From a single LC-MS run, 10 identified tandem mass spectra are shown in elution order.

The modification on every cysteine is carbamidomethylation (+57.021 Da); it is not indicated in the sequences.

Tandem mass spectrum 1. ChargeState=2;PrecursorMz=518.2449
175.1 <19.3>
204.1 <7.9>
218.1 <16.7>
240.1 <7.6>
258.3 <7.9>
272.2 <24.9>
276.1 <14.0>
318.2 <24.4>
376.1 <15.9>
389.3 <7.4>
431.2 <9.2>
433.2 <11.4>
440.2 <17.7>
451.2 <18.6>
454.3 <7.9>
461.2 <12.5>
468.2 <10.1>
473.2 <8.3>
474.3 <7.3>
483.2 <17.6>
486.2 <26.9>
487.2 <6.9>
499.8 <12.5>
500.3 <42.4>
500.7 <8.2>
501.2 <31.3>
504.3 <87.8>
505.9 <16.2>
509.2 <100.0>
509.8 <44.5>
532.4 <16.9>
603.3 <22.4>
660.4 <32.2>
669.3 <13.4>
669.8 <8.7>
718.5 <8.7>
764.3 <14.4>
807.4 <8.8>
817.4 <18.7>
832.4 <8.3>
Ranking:
  GGNM(+15.99)GVSVNGK, probability 99%
PTMs: oxidation on M4
Theoretical neutral mass: 1034.4815 Da
Precursor error: -6.0 ppm
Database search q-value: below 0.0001
Residues the ladder does not order: S7-V8, G10-K11
Peak assignments:
204.1 y2 +GK
318.2 y3 +N
504.3 y5 +SV
603.3 y6 +V
660.4 y7 +G
807.4 y8 +M(+15.99)
461.2 y9²⁺ +N
376.1 b4
433.2 b5 +G
532.4 b6 +V
718.5 b8 +SV
832.4 b9 +N
509.2 precursor-H2O²⁺

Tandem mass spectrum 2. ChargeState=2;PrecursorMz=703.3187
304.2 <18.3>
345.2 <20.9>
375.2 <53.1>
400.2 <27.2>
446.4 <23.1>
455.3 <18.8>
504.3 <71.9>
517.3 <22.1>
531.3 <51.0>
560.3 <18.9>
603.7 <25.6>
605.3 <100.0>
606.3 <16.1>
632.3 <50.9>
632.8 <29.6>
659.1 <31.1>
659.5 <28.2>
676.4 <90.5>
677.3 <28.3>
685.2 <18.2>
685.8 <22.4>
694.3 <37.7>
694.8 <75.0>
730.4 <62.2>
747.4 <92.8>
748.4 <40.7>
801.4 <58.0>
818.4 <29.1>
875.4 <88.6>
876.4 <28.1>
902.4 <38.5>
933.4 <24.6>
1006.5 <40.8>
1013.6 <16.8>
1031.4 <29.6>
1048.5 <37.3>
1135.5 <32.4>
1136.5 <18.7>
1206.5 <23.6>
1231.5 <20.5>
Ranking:
  AAQEMQAATEAER, probability 99%
PTMs: none
Theoretical neutral mass: 1404.6303 Da
Precursor error: -5.3 ppm
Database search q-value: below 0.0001
Residues the ladder does not order: none
Peak assignments:
304.2 y2 +ER
375.2 y3 +A
504.3 y4 +E
605.3 y5 +T
676.4 y6 +A
747.4 y7 +A
875.4 y8 +Q
1006.5 y9 +M
1135.5 y10 +E
632.3 y11²⁺ +Q
400.2 b4
531.3 b5 +M
730.4 b7 +QA
801.4 b8 +A
902.4 b9 +T
1031.4 b10 +E
1231.5 b12 +AE
694.8 precursor-H2O²⁺
606.3 y5 iso1
677.3 y6 iso1
748.4 y7 iso1
876.4 y8 iso1
1136.5 y10 iso1

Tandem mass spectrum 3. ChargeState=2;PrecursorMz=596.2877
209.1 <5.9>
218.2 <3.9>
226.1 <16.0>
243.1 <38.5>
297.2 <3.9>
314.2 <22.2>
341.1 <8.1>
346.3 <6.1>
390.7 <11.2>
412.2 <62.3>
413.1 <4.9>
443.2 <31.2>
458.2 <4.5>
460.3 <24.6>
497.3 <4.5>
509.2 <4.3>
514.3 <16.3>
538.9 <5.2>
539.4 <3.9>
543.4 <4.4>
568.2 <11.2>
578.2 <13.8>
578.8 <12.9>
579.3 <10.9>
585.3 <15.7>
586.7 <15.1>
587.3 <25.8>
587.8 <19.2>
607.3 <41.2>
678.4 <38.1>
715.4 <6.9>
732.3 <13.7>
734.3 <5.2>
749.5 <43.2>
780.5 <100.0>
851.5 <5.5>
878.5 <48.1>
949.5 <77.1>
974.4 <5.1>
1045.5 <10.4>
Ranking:
  NQAEAAFNQAK, probability 99%
PTMs: none
Theoretical neutral mass: 1190.5680 Da
Precursor error: -6.0 ppm
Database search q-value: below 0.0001
Residues the ladder does not order: none
Peak assignments:
218.2 y2 +AK
346.3 y3 +Q
460.3 y4 +N
607.3 y5 +F
678.4 y6 +A
749.5 y7 +A
878.5 y8 +E
949.5 y9 +A
539.4 y10²⁺ +Q
243.1 b2 +NQ
314.2 b3 +A
443.2 b4 +E
514.3 b5 +A
585.3 b6 +A
732.3 b7 +F
974.4 b9 +NQ
1045.5 b10 +A
226.1 b2-NH3
297.2 b3-NH3
497.3 b5-NH3
568.2 b6-NH3
715.4 b7-NH3
587.3 precursor-H2O²⁺

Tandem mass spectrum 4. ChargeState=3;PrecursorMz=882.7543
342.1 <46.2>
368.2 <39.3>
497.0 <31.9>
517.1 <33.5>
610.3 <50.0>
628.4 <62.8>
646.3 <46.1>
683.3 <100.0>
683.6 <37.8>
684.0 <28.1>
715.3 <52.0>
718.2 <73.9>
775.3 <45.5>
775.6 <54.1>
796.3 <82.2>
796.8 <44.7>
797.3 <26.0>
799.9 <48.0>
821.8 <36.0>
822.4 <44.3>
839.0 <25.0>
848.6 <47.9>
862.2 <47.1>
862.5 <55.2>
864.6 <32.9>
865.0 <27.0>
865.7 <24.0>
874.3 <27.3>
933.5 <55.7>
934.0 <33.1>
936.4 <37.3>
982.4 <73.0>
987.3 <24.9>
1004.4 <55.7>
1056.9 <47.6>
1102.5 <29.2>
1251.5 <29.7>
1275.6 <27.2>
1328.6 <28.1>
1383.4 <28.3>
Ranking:
  SVEKPAAPPPPQEGGEAAASGGDLEER, probability 90%
PTMs: none
Theoretical neutral mass: 2645.2569 Da
Precursor error: -6.0 ppm
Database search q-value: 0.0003
Residues the ladder does not order: S1-A7, P9-E13, G14-A17, G22-R27
Peak assignments:
718.2 y6
775.3 y7 +G
862.5 y8 +S
933.5 y9 +A
1004.4 y10 +A
934.0 y19²⁺
982.4 y20²⁺ +P
683.3 b7
342.1 b7²⁺
1328.6 b13
822.4 b17²⁺
936.4 b20²⁺ +AAS
987.3 y10-NH3

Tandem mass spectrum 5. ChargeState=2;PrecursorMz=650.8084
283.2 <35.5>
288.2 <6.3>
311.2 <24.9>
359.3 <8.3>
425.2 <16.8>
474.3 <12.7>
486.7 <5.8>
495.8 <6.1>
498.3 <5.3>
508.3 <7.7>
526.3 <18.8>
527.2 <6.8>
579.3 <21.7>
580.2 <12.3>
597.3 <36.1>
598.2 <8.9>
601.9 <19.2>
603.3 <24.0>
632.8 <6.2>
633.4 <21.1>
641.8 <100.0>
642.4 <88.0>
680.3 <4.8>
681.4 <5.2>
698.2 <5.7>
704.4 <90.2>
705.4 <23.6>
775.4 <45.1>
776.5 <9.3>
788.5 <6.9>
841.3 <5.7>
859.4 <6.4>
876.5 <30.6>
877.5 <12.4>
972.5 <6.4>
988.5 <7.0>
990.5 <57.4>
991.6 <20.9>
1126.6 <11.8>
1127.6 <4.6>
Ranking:
  FYNTATEDAIR, probability 99%
PTMs: none
Theoretical neutral mass: 1299.6095 Da
Precursor error: -5.6 ppm
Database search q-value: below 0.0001
Residues the ladder does not order: F1-Y2
Peak assignments:
288.2 y2 +IR
359.3 y3 +A
474.3 y4 +D
603.3 y5 +E
704.4 y6 +T
775.4 y7 +A
876.5 y8 +T
990.5 y9 +N
495.8 y9²⁺
311.2 b2 +FY
425.2 b3 +N
526.3 b4 +T
597.3 b5 +A
698.2 b6 +T
1126.6 b10
859.4 y8-NH3
972.5 y9-H2O
508.3 b4-H2O
579.3 b5-H2O
680.3 b6-H2O
681.4 b6-NH3
283.2 a2
498.3 a4
641.8 precursor-H2O²⁺
527.2 b4 iso1
598.2 b5 iso1
705.4 y6 iso1
776.5 y7 iso1
877.5 y8 iso1
991.6 y9 iso1
1127.6 b10 iso1

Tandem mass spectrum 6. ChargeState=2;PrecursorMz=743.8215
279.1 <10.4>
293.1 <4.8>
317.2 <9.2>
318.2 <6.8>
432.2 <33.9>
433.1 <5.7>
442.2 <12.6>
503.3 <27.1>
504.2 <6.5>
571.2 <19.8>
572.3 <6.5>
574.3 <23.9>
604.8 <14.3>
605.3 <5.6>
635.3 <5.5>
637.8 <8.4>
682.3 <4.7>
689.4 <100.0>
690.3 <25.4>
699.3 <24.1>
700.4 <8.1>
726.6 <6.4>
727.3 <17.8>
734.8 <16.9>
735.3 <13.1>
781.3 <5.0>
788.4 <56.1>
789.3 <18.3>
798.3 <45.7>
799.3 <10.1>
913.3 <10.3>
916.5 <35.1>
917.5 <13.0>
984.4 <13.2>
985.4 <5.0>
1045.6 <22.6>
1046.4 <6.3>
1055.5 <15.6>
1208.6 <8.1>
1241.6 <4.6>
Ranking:
  YDYEQVDAADAAR, probability 99%
PTMs: none
Theoretical neutral mass: 1485.6372 Da
Precursor error: -5.9 ppm
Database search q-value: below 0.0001
Residues the ladder does not order: Y1-D2, A12-R13
Peak assignments:
317.2 y3 +AAR
432.2 y4 +D
503.3 y5 +A
574.3 y6 +A
689.4 y7 +D
788.4 y8 +V
916.5 y9 +Q
1045.6 y10 +E
1208.6 y11 +Y
604.8 y11²⁺
279.1 b2 +YD
442.2 b3 +Y
571.2 b4 +E
699.3 b5 +Q
798.3 b6 +V
913.3 b7 +D
984.4 b8 +A
1055.5 b9 +A
1241.6 b11 +DA
682.3 b5-NH3
781.3 b6-NH3
734.8 precursor-H2O²⁺
433.1 y4 iso1
504.2 y5 iso1
572.3 b4 iso1
690.3 y7 iso1
700.4 b5 iso1
789.3 y8 iso1
799.3 b6 iso1
917.5 y9 iso1
985.4 b8 iso1
1046.4 y10 iso1

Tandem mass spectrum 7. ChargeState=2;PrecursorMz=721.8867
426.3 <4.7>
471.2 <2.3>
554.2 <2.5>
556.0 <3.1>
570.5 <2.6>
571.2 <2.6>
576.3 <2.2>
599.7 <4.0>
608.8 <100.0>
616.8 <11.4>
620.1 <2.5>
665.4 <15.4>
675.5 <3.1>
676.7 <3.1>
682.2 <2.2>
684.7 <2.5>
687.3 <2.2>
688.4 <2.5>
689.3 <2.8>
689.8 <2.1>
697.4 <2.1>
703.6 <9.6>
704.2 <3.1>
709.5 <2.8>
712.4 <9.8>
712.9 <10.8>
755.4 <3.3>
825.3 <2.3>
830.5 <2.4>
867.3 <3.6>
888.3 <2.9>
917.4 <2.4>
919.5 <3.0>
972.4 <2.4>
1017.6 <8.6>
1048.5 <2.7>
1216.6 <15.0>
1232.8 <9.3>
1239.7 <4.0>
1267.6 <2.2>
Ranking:
  ILPAEEDVTSAIGK, probability 99%
PTMs: none
Theoretical neutral mass: 1441.7664 Da
Precursor error: -5.2 ppm
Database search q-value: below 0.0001
Residues the ladder does not order: P3-A4, E6-D7, T9-I12, G13-K14
Peak assignments:
576.3 y6
675.5 y7 +V
919.5 y9 +ED
1048.5 y10 +E
1216.6 y12 +PA
608.8 y12²⁺
665.4 y13²⁺ +L
1239.7 b12
712.9 precursor-H2O²⁺

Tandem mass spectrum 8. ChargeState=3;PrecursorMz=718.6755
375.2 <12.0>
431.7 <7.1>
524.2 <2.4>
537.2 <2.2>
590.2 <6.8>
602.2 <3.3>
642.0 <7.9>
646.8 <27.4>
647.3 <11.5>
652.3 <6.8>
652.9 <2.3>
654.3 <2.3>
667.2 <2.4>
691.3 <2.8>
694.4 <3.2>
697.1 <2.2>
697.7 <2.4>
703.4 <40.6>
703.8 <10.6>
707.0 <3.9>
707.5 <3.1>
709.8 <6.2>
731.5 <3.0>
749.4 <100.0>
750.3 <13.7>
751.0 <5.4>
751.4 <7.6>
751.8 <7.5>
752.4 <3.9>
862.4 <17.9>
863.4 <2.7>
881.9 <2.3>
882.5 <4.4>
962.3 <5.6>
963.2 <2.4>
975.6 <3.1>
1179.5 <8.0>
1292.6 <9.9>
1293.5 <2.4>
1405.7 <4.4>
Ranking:
  SLESGKFDEDAILPDGSVM(+15.99)K, probability 90%
PTMs: oxidation on M19
Theoretical neutral mass: 2153.0198 Da
Precursor error: -7.0 ppm
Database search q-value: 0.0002
Residues the ladder does not order: S1-K6, F7-A11, L13-P14, G16-K20
Peak assignments:
537.2 y5
652.3 y6 +D
862.4 y8 +LP
431.7 y8²⁺
975.6 y9 +I
602.2 b6
1179.5 b11
590.2 b11²⁺
1292.6 b12 +I
646.8 b12²⁺
751.8 b14²⁺ +LP
703.4 y13²⁺ or b13²⁺
749.4 y7 or b7
863.4 y8 iso1
1293.5 b12 iso1

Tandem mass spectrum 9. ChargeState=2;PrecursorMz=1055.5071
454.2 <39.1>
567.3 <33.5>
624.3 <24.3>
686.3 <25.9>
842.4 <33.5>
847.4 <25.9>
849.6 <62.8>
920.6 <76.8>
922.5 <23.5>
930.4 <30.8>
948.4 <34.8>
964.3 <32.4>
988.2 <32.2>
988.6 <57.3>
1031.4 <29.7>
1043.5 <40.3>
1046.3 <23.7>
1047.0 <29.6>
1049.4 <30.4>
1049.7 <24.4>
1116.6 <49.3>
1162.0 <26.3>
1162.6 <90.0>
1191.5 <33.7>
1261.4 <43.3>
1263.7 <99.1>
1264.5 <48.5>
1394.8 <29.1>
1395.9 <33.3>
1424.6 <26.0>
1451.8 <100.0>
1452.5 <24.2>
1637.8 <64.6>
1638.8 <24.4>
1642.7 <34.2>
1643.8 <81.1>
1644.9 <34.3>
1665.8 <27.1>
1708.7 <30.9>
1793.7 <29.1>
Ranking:
  NSAEAGEGMTLEAYQLQAVK, probability 99%
PTMs: none
Theoretical neutral mass: 2109.0048 Da
Precursor error: -2.5 ppm
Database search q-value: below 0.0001
Residues the ladder does not order: N1-E4, G6-E7, Q15-L16, A18-K20
Peak assignments:
686.3 y6
849.6 y7 +Y
920.6 y8 +A
1049.4 y9 +E
1162.6 y10 +L
1263.7 y11 +T
1394.8 y12 +M
1451.8 y13 +G
1637.8 y15 +GE
1708.7 y16 +A
847.4 b9
948.4 b10 +T
1261.4 b13 +LEA
1424.6 b14 +Y
1665.8 b16 +QL
1793.7 b17 +Q
1031.4 y9-H2O
930.4 b10-H2O
1043.5 b11-H2O
1046.3 precursor-H2O²⁺
1638.8 y15 iso1

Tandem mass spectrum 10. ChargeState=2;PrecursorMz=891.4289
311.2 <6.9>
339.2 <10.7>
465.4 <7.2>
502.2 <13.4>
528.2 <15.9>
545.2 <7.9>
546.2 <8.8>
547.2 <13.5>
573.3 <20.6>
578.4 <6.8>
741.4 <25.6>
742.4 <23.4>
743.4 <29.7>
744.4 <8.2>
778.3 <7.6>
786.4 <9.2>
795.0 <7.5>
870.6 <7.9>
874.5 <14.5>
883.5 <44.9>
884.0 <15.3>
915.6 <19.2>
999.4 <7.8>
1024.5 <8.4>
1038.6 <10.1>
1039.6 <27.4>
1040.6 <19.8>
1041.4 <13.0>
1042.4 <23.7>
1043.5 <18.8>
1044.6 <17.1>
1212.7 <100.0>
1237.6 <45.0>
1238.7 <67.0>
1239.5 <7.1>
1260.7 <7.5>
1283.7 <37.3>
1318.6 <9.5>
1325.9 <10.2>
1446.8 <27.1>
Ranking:
  VEDDSPTPTVYINFGK, probability 90%
PTMs: none
Theoretical neutral mass: 1780.8519 Da
Precursor error: -4.9 ppm
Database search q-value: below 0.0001
Residues the ladder does not order: V1-S5, P6-T7, P8-V10, N13-K16
Peak assignments:
465.4 y4
578.4 y5 +I
741.4 y6 +Y
1038.6 y9 +PTV
546.2 b5
528.2 b5-H2O

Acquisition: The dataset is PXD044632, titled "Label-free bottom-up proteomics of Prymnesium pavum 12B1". The origin of the sample is Prymnesium parvum. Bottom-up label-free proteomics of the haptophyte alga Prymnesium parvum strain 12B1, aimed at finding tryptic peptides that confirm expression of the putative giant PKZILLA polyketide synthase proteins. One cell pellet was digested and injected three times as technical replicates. Sample details: strain: 12B1; material: lyophilized cell pellet; extract: tryptic peptides (urea/SDS lysate). Protease used: trypsin. Setup: Orbitrap Fusion, CID. Expect fragment mass errors of up to 0.5 m/z.